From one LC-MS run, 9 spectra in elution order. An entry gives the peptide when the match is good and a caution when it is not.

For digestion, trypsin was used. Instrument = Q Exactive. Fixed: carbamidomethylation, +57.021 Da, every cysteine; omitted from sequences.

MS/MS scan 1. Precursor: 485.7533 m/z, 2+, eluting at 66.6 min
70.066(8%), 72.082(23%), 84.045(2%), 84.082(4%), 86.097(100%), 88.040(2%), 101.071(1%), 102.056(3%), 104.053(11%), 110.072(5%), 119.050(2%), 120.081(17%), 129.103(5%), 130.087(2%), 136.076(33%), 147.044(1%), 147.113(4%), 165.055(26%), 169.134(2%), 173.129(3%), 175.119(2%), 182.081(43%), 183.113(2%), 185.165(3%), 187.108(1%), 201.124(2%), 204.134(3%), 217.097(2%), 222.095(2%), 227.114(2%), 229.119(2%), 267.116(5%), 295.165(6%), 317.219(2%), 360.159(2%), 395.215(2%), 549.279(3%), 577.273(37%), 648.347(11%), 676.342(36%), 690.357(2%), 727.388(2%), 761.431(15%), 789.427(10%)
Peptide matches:
  SRGFEVLY, 0.40
  another sequence or form, 0.60
Assignments: 72.082 -> V immonium; 84.045 -> E-H2O immonium; 86.097 -> L/I immonium; 102.056 -> E immonium; 120.081 -> F immonium; 136.076 -> Y immonium; 182.081 -> y1; 201.124 -> int(EV-CO); 227.114 -> b2-NH3; 229.119 -> int(EV); 295.165 -> y2; 395.215 -> b7++; 549.279 -> a5; 577.273 -> b5; 648.347 -> a6; 676.342 -> b6; 761.431 -> a7; 789.427 -> b7

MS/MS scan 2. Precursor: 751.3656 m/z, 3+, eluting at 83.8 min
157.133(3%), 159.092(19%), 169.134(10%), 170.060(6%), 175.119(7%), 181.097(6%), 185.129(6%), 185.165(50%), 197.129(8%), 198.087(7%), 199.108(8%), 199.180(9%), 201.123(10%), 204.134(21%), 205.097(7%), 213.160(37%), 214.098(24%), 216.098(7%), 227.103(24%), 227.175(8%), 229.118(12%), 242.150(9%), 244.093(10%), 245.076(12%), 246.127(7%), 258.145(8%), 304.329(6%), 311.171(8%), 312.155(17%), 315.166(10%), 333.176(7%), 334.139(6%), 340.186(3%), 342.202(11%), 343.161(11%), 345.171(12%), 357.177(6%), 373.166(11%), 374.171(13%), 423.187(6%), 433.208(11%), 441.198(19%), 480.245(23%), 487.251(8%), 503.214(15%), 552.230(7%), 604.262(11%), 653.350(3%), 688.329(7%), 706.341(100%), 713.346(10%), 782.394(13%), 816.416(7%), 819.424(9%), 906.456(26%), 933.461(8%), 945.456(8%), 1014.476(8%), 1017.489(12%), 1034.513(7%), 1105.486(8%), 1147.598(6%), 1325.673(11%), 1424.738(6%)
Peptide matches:
  LVEPVDEYCIQSLPEFEGK, 0.99
Mods: only the fixed ones; Molecular formula: C101H154N22O34S; Termini: one end was not made by the enzyme
Assignments: 169.134 -> int(PV-CO); 185.165 -> a2; 197.129 -> int(PV); 198.087 -> int(QS-H2O); 199.108 -> int(EP-CO); 201.123 -> int(SL); 204.134 -> y2; 213.160 -> b2; 216.098 -> int(QS); 227.103 -> int(EP); 229.118 -> int(VE); 242.150 -> int(IQ); 245.076 -> int(DE); 312.155 -> int(PVD); 315.166 -> y3-H2O; 333.176 -> y3; 334.139 -> int(FEG); 340.186 -> int(LPE); 342.202 -> b3; 374.171 -> int(PEF); 441.198 -> int(EPVD); 480.245 -> y4; 487.251 -> int(LPEF); 503.214 -> int(PEFE); 604.262 -> int(PVDEY); 653.350 -> b6; 688.329 -> y6-H2O; 706.341 -> y6; 782.394 -> b7; 819.424 -> y7; 906.456 -> y8; 945.456 -> b8; 1017.489 -> y9-NH3; 1034.513 -> y9; 1105.486 -> b9; 1147.598 -> y10

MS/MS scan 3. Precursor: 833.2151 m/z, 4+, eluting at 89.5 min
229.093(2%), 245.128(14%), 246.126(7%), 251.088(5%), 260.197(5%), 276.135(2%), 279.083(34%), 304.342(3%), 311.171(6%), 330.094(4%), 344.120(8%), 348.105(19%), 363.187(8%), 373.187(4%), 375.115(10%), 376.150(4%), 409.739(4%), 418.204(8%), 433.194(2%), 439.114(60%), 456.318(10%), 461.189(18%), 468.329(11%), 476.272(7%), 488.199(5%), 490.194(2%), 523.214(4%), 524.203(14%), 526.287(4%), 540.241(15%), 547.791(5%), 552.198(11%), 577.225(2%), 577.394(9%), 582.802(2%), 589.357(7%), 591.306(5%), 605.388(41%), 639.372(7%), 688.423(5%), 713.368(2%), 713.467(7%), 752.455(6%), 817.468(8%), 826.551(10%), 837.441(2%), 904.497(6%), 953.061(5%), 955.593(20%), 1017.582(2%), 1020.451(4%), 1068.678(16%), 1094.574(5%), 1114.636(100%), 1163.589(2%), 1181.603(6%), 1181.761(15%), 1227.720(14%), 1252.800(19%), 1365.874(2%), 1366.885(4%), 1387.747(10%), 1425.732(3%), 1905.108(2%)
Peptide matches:
  R[Methyl]VVVHPDYNSPFPVNNDIALIELTRPVIK, 0.85
  another sequence or form, 0.15
Mods: methylation on R1; Molecular formula: C153H245N41O42
Assignments: 260.197 -> y2; 311.171 -> int(PVN); 344.120 -> int(NND); 376.150 -> int(PDY); 456.318 -> y4; 468.329 -> b4; 490.194 -> int(PDYN); 540.241 -> int(PVNND); 547.791 -> b9++; 577.225 -> int(PDYNS); 577.394 -> a5; 591.306 -> b10++; 605.388 -> b5; 713.368 -> b12++; 713.467 -> y6; 817.468 -> b7; 826.551 -> y7; 953.061 -> y17++; 955.593 -> y8; 1017.582 -> y18-H2O++; 1068.678 -> y9; 1094.574 -> b9; 1163.589 -> b10-H2O; 1181.603 -> b10; 1181.761 -> y10; 1252.800 -> y11; 1365.874 -> y12; 1425.732 -> b12; 1905.108 -> y17

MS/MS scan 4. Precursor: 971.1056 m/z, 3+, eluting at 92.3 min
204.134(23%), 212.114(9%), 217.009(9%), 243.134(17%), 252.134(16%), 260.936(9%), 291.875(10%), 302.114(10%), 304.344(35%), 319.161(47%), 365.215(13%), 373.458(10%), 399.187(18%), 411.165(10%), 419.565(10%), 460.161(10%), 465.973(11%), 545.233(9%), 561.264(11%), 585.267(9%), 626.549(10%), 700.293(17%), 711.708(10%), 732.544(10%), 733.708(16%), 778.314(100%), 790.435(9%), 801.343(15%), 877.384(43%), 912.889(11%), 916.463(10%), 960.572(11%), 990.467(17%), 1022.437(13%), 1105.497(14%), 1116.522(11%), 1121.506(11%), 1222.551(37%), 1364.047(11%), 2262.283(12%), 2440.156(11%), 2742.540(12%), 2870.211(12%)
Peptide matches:
  FKWDSGDWVTPTAEWDLVGCNQN[Deamidated]GK, 0.90
Mods: deamidation on N23; Molecular formula: C130H183N33O42S
Assignments: 204.134 -> y2; 302.114 -> int(WD); 319.161 -> y3; 399.187 -> int(PTAE); 460.161 -> int(GCNQ); 561.264 -> y5; 585.267 -> int(PTAEW); 700.293 -> int(PTAEWD); 778.314 -> y7; 877.384 -> y8; 990.467 -> y9; 1022.437 -> b8; 1105.497 -> y10; 1121.506 -> b9; 1222.551 -> b10

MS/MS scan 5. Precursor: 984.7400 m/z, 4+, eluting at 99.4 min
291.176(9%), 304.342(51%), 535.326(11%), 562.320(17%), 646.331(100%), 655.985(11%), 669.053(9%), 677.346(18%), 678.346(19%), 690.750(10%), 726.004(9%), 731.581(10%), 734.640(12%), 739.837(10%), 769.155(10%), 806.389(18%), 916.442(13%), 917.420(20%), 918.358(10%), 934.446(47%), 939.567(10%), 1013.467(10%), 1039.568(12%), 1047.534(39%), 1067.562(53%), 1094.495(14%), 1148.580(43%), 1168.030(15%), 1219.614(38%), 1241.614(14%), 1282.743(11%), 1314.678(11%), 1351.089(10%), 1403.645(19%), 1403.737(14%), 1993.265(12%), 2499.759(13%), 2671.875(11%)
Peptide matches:
  NFLRDPPAGVPFHYENDSMFPVALATLQEDTNLSK selected as M+2, 0.90
Mods: none; Molecular formula: C177H265N45O55S
Assignments: 562.320 -> y5; 646.331 -> b5; 677.346 -> y6; 678.346 -> y6 M+1; 806.389 -> y7; 916.442 -> y8-H2O; 917.420 -> y8-NH3; 934.446 -> y8; 1039.568 -> a10; 1047.534 -> y9; 1067.562 -> b10; 1094.495 -> b19++; 1148.580 -> y10; 1168.030 -> b20++; 1219.614 -> y11; 1314.678 -> y12-H2O; 1403.737 -> y13

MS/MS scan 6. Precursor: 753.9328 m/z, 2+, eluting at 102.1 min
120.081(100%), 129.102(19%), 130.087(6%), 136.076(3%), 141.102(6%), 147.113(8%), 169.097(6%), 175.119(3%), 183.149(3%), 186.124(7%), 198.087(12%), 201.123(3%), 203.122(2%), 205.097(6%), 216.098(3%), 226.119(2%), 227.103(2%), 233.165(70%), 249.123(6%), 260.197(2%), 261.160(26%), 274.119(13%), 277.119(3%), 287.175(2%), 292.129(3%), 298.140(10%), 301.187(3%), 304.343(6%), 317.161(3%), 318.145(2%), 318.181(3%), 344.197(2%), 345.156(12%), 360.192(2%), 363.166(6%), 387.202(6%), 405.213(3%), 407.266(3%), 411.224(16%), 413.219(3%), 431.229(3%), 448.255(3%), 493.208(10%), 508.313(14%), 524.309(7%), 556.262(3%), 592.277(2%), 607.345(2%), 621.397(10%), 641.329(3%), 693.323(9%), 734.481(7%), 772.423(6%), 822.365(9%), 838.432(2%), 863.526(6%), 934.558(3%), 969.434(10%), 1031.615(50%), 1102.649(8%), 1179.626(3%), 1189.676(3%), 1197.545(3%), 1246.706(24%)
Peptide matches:
  LFGSAPAEIITFLK, 0.75
  another sequence or form, 0.25
Assignments: 120.081 -> F immonium; 129.102 -> y1-H2O; 130.087 -> y1-NH3; 141.102 -> int(AP-CO); 147.113 -> y1; 169.097 -> int(AP); 198.087 -> int(GSA-H2O); 205.097 -> int(FG); 216.098 -> int(GSA); 233.165 -> a2; 249.123 -> int(TF); 260.197 -> y2; 261.160 -> b2; 274.119 -> int(FGS-H2O); 292.129 -> int(FGS); 298.140 -> int(PAE); 318.181 -> b3; 363.166 -> int(FGSA); 387.202 -> b4-H2O; 405.213 -> b4; 407.266 -> y3; 411.224 -> int(PAEI); 508.313 -> y4; 524.309 -> int(PAEII); 621.397 -> y5; 734.481 -> y6; 863.526 -> y7; 934.558 -> y8; 1031.615 -> y9; 1102.649 -> y10; 1189.676 -> y11; 1246.706 -> y12

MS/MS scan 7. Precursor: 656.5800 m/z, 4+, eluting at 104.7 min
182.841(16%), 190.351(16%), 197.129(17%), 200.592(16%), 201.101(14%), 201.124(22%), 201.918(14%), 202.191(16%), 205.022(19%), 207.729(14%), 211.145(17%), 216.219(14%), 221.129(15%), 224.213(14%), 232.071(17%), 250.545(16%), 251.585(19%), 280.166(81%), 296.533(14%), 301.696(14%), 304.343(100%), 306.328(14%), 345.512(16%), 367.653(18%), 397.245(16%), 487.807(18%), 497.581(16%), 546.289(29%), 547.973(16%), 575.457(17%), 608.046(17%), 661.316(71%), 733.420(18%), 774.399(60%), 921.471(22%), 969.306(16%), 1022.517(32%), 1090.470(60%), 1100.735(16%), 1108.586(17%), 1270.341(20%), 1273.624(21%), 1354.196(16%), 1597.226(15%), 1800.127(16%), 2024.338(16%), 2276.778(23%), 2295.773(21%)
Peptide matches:
  NHFREDGYAPVTVITFLDELER selected as M+2, 0.85
  another sequence or form, 0.15
Mods: none; Molecular formula: C118H177N31O37
Assignments: 397.245 -> int(PVTV); 546.289 -> y4; 661.316 -> y5; 774.399 -> y6; 921.471 -> y7; 1022.517 -> y8; 1090.470 -> b9

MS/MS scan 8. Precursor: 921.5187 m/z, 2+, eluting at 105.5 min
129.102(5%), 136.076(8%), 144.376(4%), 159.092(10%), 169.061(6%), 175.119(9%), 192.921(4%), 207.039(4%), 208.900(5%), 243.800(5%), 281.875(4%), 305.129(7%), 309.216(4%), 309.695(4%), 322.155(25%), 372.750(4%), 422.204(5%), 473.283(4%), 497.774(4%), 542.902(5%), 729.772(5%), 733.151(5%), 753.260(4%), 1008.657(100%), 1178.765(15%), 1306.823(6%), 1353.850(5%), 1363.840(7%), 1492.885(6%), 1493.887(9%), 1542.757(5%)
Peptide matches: unassigned

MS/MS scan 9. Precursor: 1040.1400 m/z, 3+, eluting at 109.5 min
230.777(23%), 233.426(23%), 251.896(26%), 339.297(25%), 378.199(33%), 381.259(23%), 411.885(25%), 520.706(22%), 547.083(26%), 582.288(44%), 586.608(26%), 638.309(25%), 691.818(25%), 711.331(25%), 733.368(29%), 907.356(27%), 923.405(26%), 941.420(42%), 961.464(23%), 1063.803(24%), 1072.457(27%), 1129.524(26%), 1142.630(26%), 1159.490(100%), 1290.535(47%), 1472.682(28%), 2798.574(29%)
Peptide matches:
  ARVDDAQEMINSAANQLMSMTEEGFGSSK selected as M+1, 0.90
Mods: none; Molecular formula: C126H205N37O49S3
Assignments: 378.199 -> y4; 582.288 -> y6; 711.331 -> y7; 923.405 -> y9-H2O; 941.420 -> y9; 1072.457 -> y10; 1129.524 -> b10; 1159.490 -> y11; 1290.535 -> y12; 1472.682 -> b14